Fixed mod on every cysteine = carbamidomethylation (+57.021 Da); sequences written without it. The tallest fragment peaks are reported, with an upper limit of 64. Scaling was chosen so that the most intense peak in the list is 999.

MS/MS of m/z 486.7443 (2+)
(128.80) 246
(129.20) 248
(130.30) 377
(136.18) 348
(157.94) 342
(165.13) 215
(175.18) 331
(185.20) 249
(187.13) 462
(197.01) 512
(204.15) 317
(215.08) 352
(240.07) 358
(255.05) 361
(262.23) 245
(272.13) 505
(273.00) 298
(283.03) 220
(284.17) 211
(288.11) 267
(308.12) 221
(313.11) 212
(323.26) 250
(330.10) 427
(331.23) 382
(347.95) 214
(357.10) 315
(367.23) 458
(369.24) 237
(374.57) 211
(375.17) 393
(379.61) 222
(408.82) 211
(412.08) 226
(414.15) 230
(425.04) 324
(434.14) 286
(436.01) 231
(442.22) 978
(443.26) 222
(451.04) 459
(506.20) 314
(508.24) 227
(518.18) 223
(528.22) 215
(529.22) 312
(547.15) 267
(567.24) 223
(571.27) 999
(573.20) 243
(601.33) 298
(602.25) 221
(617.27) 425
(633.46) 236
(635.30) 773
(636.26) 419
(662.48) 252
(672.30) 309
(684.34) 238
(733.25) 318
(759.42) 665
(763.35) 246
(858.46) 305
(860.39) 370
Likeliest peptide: (-17.03)-QIIESM(+15.99)PR
Conf.: 90%
Not ruled out: none found
Modified residues: cyclisation to pyroglutamate on the N-terminus and oxidation on M6
Precursor mass error: -0.6 ppm
Explained intensity: 15%
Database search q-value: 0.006
Protein's organism: Trichodesmium erythraeum
Precursor neutral mass: 971.474 Da
Fragment matches:
* 175.18 = y1+
* 197.01 = a2+
* 272.13 = y2+
* 506.20 = y4+
* 635.30 = y5+
* 636.26 = y5+ M+1
* 684.34 = b6-NH3+

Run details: In terms of species, the sample is from Trichodesmium erythraeum IMS101. Experimental condition: strain: IMS101. Enzyme: trypsin. The mass spectrometer used for acquisition was Orbitrap Fusion. Fragment tolerance: 0.5 m/z.